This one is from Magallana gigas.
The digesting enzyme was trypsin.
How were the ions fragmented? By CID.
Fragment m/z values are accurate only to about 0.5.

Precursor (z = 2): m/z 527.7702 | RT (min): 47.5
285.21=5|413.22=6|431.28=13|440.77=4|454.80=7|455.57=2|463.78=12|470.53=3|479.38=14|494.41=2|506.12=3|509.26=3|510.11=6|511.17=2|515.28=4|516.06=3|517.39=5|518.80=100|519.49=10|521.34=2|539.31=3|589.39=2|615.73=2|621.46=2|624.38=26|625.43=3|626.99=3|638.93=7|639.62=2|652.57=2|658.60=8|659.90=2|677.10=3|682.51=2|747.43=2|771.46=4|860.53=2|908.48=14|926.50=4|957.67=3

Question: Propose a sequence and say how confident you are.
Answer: PPLSNDFHK
Posterior probability: 99%
Alternatives: none found

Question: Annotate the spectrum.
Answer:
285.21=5 n/a|413.22=6 y3-H2O+|431.28=13 y3+|440.77=4 n/a|454.80=7 n/a|455.57=2 n/a|463.78=12 n/a|470.53=3 n/a|479.38=14 y8++|494.41=2 n/a|506.12=3 n/a|509.26=3 b5+|510.11=6 n/a|511.17=2 n/a|515.28=4 n/a|516.06=3 n/a|517.39=5 n/a|518.80=100 precursor-H2O++|519.49=10 n/a|521.34=2 n/a|539.31=3 n/a|589.39=2 n/a|615.73=2 n/a|621.46=2 n/a|624.38=26 b6+|625.43=3 b6+ isotope|626.99=3 n/a|638.93=7 n/a|639.62=2 n/a|652.57=2 n/a|658.60=8 n/a|659.90=2 n/a|677.10=3 n/a|682.51=2 n/a|747.43=2 y6+|771.46=4 b7+|860.53=2 n/a|908.48=14 b8+|926.50=4 n/a|957.67=3 y8+

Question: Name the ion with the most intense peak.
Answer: mz=518.80; ion=precursor-H2O++; description=the whole peptide after loss of water